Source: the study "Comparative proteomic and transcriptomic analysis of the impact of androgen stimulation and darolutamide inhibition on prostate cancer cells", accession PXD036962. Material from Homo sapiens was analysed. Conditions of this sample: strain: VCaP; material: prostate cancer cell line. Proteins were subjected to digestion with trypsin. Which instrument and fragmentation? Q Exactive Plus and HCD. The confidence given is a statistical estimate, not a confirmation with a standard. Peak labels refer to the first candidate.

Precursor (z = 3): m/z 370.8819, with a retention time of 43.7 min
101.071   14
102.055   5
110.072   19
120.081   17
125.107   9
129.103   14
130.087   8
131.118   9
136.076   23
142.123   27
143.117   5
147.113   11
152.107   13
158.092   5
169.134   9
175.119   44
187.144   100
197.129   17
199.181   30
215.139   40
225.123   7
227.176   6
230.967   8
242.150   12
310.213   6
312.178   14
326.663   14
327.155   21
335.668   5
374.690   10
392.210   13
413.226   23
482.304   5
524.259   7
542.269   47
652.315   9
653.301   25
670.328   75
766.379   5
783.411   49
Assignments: [(175.119, "y1+ +R"), (312.178, "y2+ +H"), (413.226, "y3+ +T"), (542.269, "y4+ +E"), (670.328, "y5+ +Q"), (335.668, "y5++"), (783.411, "y6+ +L"), (392.210, "y6++"), (215.139, "b2+ +LT"), (158.092, "y1-NH3+"), (524.259, "y4-H2O+"), (652.315, "y5-H2O+"), (653.301, "y5-NH3+"), (326.663, "y5-H2O++"), (327.155, "y5-NH3++"), (766.379, "y6-NH3+"), (197.129, "b2-H2O+"), (310.213, "b3-H2O+"), (187.144, "a2+"), (199.181, "internal LL-CO"), (227.176, "internal LL"), (242.150, "internal LQ"), (101.071, "immonium Q"), (102.055, "immonium E"), (110.072, "immonium H")]
Possible sequences:
1) LTLLQETHR - very high
Mods: none
Elemental formula: C48H83N15O15
Error: +4.1 ppm
Intensity explained: 78%
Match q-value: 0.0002
Source protein: Intron Large complex component GCFC2 (GCFC2, P16383)
Residues: 279-287
Neutral mass: 1109.624 Da
Order not fixed by the main ion series: L1-T2